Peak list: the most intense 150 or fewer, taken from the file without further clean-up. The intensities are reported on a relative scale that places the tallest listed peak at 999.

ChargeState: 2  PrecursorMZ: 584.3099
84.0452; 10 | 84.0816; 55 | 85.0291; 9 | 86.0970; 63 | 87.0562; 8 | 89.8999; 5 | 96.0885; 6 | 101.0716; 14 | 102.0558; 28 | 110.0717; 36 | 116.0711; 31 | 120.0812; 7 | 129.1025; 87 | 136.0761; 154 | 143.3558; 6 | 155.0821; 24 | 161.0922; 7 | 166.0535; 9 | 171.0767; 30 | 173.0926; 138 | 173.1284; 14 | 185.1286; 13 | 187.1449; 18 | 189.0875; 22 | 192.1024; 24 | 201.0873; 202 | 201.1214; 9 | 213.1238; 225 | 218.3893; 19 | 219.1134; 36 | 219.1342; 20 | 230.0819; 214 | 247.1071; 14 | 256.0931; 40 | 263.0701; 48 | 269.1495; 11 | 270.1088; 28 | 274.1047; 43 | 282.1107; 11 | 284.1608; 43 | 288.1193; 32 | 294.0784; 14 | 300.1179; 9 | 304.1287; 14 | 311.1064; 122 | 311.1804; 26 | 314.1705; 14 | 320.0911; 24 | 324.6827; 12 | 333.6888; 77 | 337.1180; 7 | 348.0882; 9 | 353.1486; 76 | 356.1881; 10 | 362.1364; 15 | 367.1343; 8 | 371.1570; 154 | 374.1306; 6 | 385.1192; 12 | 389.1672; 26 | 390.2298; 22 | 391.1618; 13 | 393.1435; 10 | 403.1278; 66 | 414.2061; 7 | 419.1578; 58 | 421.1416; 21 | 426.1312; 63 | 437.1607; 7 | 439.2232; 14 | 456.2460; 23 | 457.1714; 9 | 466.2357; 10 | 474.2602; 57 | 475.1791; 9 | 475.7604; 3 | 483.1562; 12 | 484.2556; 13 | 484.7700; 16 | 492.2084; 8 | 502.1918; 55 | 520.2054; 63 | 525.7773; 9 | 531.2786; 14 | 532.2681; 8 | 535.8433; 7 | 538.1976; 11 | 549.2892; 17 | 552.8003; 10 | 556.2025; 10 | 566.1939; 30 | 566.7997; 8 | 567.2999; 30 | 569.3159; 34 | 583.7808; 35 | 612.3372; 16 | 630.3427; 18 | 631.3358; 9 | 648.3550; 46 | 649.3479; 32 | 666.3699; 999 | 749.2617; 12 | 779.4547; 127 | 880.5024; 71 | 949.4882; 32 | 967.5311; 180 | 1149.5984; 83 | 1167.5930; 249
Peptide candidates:
  AESTLPGRHTV	0.99
Modifications: none
Error: +0.7 ppm
Explained intensity: 49%
Bond coverage: 6 of 10
Source protein: Histone-arginine methyltransferase METTL23 (METTL23, Q86XA0)
Protein positions: 168-178
Organism: Homo sapiens
Observed mass: 1166.605 Da
Peak identities:
y2	219.1342
y5	569.3159
y6	666.3699
y6²⁺	333.6888
y7	779.4547
y7²⁺	390.2298
y8	880.5024
y9	967.5311
b2	201.0873
b3	288.1193
b4	389.1672
b9	949.4882
y2-H2O	201.1214
y6-H2O	648.3550
y6-NH3	649.3479
y6-H2O²⁺	324.6827
y9-NH3²⁺	475.7604
b3-H2O	270.1088
b4-H2O	371.1570
a2	173.0926
internal-PG	155.0821
internal-ST-CO	161.0922
internal-ST-H2O	171.0767
internal-ST	189.0875
internal-PGR	311.1804
internal-PGRHT	549.2892
imm E-H2O	84.0452
imm L/I	86.0970
imm E	102.0558
imm H	110.0717

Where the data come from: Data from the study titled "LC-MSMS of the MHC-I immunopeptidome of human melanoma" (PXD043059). organism=Homo sapiens. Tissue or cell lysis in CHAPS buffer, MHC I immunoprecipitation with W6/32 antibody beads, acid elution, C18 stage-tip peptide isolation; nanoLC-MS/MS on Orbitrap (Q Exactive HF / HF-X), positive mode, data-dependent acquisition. Recorded for this sample: extract: MHC class I immunoprecipitated peptides. Protease digestion: not performed.